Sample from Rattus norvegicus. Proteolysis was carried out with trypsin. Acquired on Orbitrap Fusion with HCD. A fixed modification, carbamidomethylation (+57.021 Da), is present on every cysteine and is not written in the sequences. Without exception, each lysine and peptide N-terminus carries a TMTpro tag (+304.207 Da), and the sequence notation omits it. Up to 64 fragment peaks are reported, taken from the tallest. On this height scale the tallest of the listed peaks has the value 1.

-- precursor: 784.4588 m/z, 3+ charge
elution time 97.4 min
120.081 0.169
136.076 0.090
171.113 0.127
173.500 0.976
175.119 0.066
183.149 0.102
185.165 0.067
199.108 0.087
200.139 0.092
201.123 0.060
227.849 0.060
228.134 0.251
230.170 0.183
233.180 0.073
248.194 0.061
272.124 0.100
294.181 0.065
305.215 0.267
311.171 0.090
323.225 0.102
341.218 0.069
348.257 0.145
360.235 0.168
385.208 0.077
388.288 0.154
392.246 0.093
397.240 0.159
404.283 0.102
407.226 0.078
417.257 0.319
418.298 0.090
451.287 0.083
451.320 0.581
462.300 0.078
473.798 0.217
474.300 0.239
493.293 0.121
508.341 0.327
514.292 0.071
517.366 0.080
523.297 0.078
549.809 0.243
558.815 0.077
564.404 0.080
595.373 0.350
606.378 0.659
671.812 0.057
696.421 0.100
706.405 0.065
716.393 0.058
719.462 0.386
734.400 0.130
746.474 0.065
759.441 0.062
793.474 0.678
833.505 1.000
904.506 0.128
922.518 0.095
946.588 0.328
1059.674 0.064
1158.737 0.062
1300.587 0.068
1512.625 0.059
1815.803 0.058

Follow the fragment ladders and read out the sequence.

The precursor ion at m/z 784.4588 carries charge 3+, so its neutral mass is 2350.355 Da.

Reading from the C-terminal end, the y series starts at water plus a proton (19.018):
y1 451.320: +432.302 = K(+304.21)
y2 508.341: +57.021 = G
y3 595.373: +87.032 = S
y4 696.421: +101.048 = T
y5 793.474: +97.053 = P
y6 922.518: +129.044 = E
Delta mass, final y ion to intact peptide (MH+): 1428.84 = a gap, left open

b ladder (N-terminus first), start = proton (1.007):
b1 392.246: +391.239 = S with the terminal +304.21
b2 493.293: +101.047 = T
b3 606.378: +113.085 = L/I
b4 719.462: +113.084 = L/I
b5 833.505: +114.043 = N
b6 946.588: +113.083 = L/I
b7 1059.674: +113.086 = L/I
b8 1158.737: +99.063 = V

Given the precursor mass, the b ion at 1158.737 and the y ion at 922.518 break bonds that are 271.11 apart: tentatively D + R, order unknown

Reading, N- to C-terminus: STLLNLLV<271.11>EPTSGK (unresolved stretches are given as masses). Each L may be isoleucine.

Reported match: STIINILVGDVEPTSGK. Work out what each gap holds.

Gap 271.11 -> GDV (271.117)
Calculated mass 2350.360 Da; observed 2350.355 Da.

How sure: near certain
Peak identities:
171.113 → int PT-CO
199.108 → int PT
200.139 → int IN-CO
228.134 → int IN
272.124 → int VGD
305.215 → whole tag
341.218 → int IIN
385.208 → int LVGD
392.246 → b1
397.240 → y5++
451.320 → y1
493.293 → b2
508.341 → y2
595.373 → y3
606.378 → b3
696.421 → y4
719.462 → b4
793.474 → y5
833.505 → b5
904.506 → y6-H2O
922.518 → y6
946.588 → b6
1059.674 → b7
1158.737 → b8